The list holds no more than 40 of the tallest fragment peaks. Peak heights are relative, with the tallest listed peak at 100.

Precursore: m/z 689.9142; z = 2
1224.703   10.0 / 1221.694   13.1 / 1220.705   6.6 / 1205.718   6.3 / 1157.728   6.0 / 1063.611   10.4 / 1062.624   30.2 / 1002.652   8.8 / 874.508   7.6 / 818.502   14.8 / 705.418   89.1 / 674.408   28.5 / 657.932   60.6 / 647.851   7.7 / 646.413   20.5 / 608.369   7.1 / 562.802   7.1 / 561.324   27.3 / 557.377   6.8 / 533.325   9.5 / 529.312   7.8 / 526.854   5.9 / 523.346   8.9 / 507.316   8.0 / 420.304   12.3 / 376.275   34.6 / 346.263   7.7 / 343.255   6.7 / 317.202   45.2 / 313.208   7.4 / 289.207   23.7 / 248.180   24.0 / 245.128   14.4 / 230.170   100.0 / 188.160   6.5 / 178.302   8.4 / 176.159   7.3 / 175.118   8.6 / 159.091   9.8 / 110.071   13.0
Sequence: [+229.1629]-SPFLPTMK[+229.1629]
How sure: 98%
PTMs: a TMT 6/10/11-plex tag on the N-terminus and a TMT 6/10/11-plex tag on K8
Elemental formula: C59[13C]8H109N11[15N]2O15S
Calculated mass: 1377.8096 Da
Precursor mass error: +3.1 ppm
Explained intensity: 61%
Protein: AT-rich interactive domain-containing protein 1B (Arid1b, E9Q4N7)
Species: Mus musculus
Neutral mass: 1377.814 Da
Order not shown by the fragments: P2-F3
Annotated peaks: 230.170: whole tag, 705.418: y4, 317.202: b1, 376.275: y1, 1062.624: y7, 674.408: b4, 561.324: b3, 289.207: a1, 646.413: a4, 818.502: y5, 245.128: int. PF, 533.325: a3, 507.316: y2, 608.369: y3

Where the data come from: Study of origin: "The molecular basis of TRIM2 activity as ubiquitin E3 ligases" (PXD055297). The study covers Homo sapiens and Mus musculus. Recorded for this sample: method: TMT isobaric labelling, high pH reversed-phase fractionation, nanoLC-MS/MS DDA; fraction: fraction 7. Protease: trypsin. Ions fragmented via HCD.